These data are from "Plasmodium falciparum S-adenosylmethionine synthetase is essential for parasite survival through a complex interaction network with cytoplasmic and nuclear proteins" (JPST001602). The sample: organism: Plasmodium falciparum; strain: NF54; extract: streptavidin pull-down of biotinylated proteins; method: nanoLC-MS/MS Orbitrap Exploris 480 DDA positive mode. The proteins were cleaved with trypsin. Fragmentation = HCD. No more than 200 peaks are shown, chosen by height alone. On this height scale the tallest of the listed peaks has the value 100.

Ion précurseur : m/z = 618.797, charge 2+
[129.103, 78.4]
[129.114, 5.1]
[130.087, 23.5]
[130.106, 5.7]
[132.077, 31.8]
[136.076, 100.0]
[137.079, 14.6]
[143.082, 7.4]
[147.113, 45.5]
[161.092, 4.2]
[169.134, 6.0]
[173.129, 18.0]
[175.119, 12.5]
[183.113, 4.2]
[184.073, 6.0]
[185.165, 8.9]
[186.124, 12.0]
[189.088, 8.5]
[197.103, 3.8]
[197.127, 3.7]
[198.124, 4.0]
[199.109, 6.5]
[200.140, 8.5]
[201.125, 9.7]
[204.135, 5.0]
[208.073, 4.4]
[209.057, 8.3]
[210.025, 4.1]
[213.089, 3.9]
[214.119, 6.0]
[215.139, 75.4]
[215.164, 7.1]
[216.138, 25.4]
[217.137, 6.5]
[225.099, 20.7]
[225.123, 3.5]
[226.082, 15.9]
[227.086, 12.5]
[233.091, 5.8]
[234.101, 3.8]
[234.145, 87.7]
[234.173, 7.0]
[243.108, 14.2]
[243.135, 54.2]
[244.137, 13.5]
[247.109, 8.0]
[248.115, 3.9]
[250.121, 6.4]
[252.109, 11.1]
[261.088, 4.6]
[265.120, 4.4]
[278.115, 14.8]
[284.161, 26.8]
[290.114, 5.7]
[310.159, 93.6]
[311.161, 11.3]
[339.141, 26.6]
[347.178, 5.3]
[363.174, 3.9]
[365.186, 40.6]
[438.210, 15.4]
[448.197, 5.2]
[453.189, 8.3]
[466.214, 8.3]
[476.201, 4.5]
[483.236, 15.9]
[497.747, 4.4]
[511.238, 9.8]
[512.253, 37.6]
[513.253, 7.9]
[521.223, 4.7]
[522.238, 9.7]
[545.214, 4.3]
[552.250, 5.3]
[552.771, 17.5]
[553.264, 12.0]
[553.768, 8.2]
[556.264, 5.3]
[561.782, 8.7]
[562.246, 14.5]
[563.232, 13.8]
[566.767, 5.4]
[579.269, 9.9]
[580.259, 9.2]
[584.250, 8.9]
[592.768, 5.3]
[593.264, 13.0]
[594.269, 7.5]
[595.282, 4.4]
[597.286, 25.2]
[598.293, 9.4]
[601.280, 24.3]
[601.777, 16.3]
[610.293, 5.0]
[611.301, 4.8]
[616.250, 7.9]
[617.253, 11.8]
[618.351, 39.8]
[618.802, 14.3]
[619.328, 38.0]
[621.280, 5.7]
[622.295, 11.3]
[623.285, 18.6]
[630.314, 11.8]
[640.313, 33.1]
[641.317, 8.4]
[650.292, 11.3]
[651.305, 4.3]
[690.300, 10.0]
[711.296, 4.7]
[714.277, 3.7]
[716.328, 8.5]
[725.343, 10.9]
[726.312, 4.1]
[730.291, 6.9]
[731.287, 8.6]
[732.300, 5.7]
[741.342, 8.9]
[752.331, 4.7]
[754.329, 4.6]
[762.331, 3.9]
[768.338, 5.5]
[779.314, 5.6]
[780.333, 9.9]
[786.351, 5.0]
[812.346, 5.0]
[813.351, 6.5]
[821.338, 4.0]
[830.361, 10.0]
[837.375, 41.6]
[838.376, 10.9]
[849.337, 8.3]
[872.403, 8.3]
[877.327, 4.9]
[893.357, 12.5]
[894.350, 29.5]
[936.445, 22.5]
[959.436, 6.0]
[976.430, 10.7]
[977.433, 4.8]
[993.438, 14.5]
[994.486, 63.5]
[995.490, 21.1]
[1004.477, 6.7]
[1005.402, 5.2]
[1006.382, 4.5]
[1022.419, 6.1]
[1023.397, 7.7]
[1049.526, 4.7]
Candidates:
* NQK[Biotin]QFMSK (very likely)
Modifications: biotinylation on K3
Elemental formula: C53H85N15O15S2
Calculated monoisotopic mass: 1235.5791 Da
Share of listed intensity explained: 33%
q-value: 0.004
Measured neutral mass: 1235.579 Da
Residues whose order the peaks leave open: none
Annotated peaks: 129.103: y1-H2O; 130.087: y1-NH3; 130.106: y1-H2O 13C; 147.113: y1; 216.138: y2-H2O; 225.099: b2-H2O; 226.082: b2-NH3; 234.145: y2; 243.108: b2; 347.178: y3-H2O; 363.174: b4^2; 365.186: y3; 497.747: y6^2; 512.253: y4; 513.253: y4 13C; 552.771: y7-H2O^2; 553.264: y7-NH3^2; 553.768: y7-NH3^2 13C; 561.782: y7^2; 579.269: b3-H2O; 580.259: b3-NH3; 597.286: b3; 598.293: b3 13C; 611.301: internal QK[Biotin]Q; 622.295: y5-H2O; 623.285: y5-NH3; 640.313: y5; 641.317: y5 13C; 725.343: b4; 872.403: b5; 994.486: y6; 995.490: y6 13C